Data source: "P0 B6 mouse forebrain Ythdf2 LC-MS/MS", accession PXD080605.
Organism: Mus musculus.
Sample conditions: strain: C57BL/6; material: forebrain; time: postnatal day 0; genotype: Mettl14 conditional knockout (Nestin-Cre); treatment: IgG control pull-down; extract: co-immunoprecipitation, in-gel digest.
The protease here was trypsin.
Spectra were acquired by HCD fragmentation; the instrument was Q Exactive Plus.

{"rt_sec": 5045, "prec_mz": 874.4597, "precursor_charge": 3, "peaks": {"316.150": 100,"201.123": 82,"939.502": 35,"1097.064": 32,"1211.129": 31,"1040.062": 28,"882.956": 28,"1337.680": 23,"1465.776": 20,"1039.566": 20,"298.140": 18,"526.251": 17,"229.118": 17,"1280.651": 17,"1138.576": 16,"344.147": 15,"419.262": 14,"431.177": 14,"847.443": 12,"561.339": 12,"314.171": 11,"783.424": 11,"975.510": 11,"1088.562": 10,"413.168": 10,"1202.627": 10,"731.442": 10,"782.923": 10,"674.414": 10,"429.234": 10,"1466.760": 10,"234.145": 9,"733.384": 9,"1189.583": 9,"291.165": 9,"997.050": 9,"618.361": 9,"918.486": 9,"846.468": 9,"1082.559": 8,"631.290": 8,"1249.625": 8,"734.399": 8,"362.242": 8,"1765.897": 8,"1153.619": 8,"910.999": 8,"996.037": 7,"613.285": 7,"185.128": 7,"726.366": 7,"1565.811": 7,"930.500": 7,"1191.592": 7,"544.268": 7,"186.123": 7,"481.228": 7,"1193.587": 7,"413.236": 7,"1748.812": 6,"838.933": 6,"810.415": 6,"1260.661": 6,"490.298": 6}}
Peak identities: 234.145 y(2)+ +SK, 362.242 y(3)+ +K, 490.298 y(4)+ +Q, 561.339 y(5)+ +A, 674.414 y(6)+ +I, 846.468 y(7)+ +D[Carbamidomethyl], 975.510 y(8)+ +E, 1138.576 y(9)+ +Y, 1337.680 y(11)+ +AQ, 1465.776 y(12)+ +K, 733.384 y(12)++, 782.923 y(13)++ +V, 847.443 y(14)++ +E, 882.956 y(15)++ +A, 939.502 y(16)++ +I, 996.037 y(17)++ +I, 1039.566 y(18)++ +S, 1097.064 y(19)++ +D, 1153.619 y(20)++ +L, 1211.129 y(21)++ +D, 201.123 b(2)+ +SL, 316.150 b(3)+ +D, 429.234 b(4)+ +L, 544.268 b(5)+ +D, 631.290 b(6)+ +S, 1249.625 y(10)-NH3+, 838.933 y(14)-NH3++, 930.500 y(16)-H2O++, 1088.562 y(19)-NH3++, 1202.627 y(21)-NH3++, 298.140 b(3)-H2O+, 526.251 b(5)-H2O+, 613.285 b(6)-H2O+, 726.366 b(7)-H2O+, 1466.760 b(14)-NH3+, 185.128 int IA, 229.118 int LD, 314.171 int IAE, 344.147 int DLD, 413.236 int IAEV, 431.177 int DLDS, 783.424 y(13)++ 13C, 1040.062 y(18)++ 13C
ID: SLDLDSIIAEVKAQYED[Carbamidomethyl]IAQKSK
P(correct): 60%
Other possibilities: SLDLDSIIAEVKAQYEDIAQK[Carbamidomethyl]SK - 5%
Localization is not certain.
Precursor neutral mass: 2620.357 Da